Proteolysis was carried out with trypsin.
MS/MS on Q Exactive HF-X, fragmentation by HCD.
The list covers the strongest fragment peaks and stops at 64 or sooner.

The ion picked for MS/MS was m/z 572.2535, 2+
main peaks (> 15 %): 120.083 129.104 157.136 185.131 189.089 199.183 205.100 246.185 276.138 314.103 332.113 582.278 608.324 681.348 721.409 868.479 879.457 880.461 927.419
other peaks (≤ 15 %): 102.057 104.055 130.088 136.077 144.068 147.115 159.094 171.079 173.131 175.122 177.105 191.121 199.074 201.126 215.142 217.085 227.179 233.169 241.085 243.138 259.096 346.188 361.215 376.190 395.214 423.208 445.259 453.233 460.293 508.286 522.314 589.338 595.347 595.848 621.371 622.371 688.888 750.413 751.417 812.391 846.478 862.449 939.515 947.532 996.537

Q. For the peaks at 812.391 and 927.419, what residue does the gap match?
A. The step is 115.028; aspartate (D) has residue mass 115.027 and matches it.

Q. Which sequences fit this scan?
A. DTDMVEMFR (confidence 99%)

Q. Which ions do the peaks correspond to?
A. 102.057 [immonium E], 104.055 [immonium M], 120.083 [immonium F], 175.122 [y1], 189.089 [a2], 199.074 [b2-18], 217.085 [b2], 314.103 [b3-18], 332.113 [b3], 453.233 [y3], 582.278 [y4], 681.348 [y5], 812.391 [y6], 927.419 [y7]

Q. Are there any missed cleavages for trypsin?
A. The peptide contains none.